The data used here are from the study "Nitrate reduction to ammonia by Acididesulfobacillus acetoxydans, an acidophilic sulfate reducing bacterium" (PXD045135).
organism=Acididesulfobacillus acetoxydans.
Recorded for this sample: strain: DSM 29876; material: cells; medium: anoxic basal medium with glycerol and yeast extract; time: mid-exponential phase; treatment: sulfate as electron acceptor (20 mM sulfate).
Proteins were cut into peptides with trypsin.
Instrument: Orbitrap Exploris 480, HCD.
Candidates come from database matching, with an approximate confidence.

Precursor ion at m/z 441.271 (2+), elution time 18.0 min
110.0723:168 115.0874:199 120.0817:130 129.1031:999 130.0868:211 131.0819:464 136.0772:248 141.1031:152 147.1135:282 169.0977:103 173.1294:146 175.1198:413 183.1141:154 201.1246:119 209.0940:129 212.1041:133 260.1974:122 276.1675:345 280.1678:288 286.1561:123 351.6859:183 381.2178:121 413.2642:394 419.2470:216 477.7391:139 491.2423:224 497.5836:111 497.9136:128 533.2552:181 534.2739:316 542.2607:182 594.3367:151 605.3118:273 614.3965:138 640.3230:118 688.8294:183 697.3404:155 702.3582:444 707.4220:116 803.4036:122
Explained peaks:
* 175.12 = y1 +R
* 614.40 = y5
* 381.22 = b3 +[Gln->pyro-Glu]-QRL
* 594.34 = b5 +NV
* 707.42 = b6 +L
Possible peptides:
#1 [Gln->pyro-Glu]-QRLNVLR - 0.90
Chemical formula: C38H68N14O10
Bond coverage: 4 of 6
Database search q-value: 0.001
Protein's organism: Acididesulfobacillus acetoxydans
Precursor neutral mass: 880.527 Da
Probably mixed in: NKFKTPADMLR (3+), giving y3 419.25, y4 534.27, y5 605.31, y6 702.36, y7 803.40